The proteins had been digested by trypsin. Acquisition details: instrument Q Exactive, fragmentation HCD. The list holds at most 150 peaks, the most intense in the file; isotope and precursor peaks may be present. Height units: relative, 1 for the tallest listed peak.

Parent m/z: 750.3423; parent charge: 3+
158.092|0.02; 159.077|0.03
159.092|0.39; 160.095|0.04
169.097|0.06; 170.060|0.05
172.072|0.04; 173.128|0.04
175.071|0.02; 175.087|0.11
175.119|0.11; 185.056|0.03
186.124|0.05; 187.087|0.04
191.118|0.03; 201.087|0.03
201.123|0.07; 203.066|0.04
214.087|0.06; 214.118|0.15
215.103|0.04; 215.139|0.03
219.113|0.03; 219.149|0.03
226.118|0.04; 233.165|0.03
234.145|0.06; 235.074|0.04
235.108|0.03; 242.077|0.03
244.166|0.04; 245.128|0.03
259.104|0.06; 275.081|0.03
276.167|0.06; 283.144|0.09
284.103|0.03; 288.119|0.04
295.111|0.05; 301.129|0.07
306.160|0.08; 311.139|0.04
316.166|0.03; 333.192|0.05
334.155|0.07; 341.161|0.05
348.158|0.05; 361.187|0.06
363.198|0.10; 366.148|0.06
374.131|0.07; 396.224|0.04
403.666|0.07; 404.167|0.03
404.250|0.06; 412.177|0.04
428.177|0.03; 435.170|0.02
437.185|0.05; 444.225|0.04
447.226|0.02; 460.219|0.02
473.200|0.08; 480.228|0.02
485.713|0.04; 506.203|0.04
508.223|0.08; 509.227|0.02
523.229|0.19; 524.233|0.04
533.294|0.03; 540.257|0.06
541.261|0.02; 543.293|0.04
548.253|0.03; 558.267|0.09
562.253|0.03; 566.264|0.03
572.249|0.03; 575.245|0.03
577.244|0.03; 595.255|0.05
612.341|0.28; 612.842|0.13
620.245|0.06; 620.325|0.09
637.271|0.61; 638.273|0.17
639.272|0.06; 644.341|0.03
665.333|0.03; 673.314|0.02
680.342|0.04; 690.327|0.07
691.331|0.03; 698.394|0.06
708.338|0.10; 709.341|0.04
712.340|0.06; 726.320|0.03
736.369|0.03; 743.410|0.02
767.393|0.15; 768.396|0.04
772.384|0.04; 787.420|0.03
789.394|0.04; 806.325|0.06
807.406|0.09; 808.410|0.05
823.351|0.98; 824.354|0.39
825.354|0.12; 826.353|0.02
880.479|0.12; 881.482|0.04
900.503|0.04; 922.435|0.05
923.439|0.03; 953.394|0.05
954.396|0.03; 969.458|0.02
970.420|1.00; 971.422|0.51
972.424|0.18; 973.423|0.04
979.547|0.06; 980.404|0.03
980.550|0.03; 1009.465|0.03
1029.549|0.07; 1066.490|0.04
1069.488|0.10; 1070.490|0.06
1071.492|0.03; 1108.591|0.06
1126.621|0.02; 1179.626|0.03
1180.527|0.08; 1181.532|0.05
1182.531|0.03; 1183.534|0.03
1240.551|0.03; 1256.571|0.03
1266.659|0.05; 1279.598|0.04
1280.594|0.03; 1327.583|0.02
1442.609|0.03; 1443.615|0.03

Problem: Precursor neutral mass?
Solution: That works out to 2248.005 Da: (m/z − 1.00728) × 3.

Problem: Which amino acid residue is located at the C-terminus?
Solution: R, that is, arginine.

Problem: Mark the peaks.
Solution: 158.092 (y1-NH3), 159.092 (W immonium), 160.095 (W immonium M+1), 172.072 (internal GN), 173.128 (internal SL-CO), 175.071 (internal DS-CO), 175.119 (y1), 185.056 (internal DS-H2O), 186.124 (a3), 191.118 (internal AF-CO), 201.123 (internal SL), 203.066 (internal DS), 214.118 (b3), 215.103 (internal VD), 219.113 (internal AF), 235.074 (internal M(ox)S), 259.104 (internal SGN), 275.081 (internal NC(cam)), 276.167 (y2), 295.111 (internal FM(ox)), 301.129 (internal WN), 306.160 (internal FW-CO), 333.192 (a4), 334.155 (internal FW), 348.158 (internal M(ox)SL), 361.187 (b4), 363.198 (y3), 366.148 (internal AFM(ox)), 374.131 (internal DSGN), 403.666 (y6-NH3^2), 404.167 (y6-NH3^2 M+1), 412.177 (y6^2), 437.185 (internal AAFM(ox)), 444.225 (b5-CH4SO), 447.226 (internal M(ox)SLV), 480.228 (a5), 485.713 (y7^2), 506.203 (y4-NH3), 508.223 (b5), 509.227 (b5 M+1), 523.229 (y4), 524.233 (y4 M+1), 577.244 (b6-H2O), 595.255 (b6), 620.245 (y5-NH3), 637.271 (y5), 638.273 (y5 M+1), 639.272 (y5 M+2), 644.341 (b7-CH4SO), 680.342 (a7), 690.327 (b7-H2O), 691.331 (b7-H2O M+1), 708.338 (b7), 709.341 (b7 M+1), 743.410 (b8-CH4SO), 789.394 (b8-H2O), 806.325 (y6-NH3), 807.406 (b8), 808.410 (b8 M+1), 823.351 (y6), 824.354 (y6 M+1), 825.354 (y6 M+2), 826.353 (y6 M+3), 922.435 (b9), 923.439 (b9 M+1), 953.394 (y7-NH3), 954.396 (y7-NH3 M+1), 970.420 (y7), 971.422 (y7 M+1), 972.424 (y7 M+2), 973.423 (y7 M+3), 1009.465 (b10), 1066.490 (b11), 1069.488 (y8), 1070.490 (y8 M+1), 1071.492 (y8 M+2), 1180.527 (b12), 1181.532 (b12 M+1), 1182.531 (b12 M+2), 1183.534 (y9), 1240.551 (y10), 1279.598 (b13), 1280.594 (b13 M+1), 1327.583 (y11), 1442.609 (y12), 1443.615 (y12 M+1)

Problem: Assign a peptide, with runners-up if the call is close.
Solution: AAAFM(ox)SLVDSGNVFWNC(cam)STR - high

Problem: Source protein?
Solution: Gamma-glutamyl phosphate reductase (proA, A3DC22, Acetivibrio thermocellus), residues 346 to 365.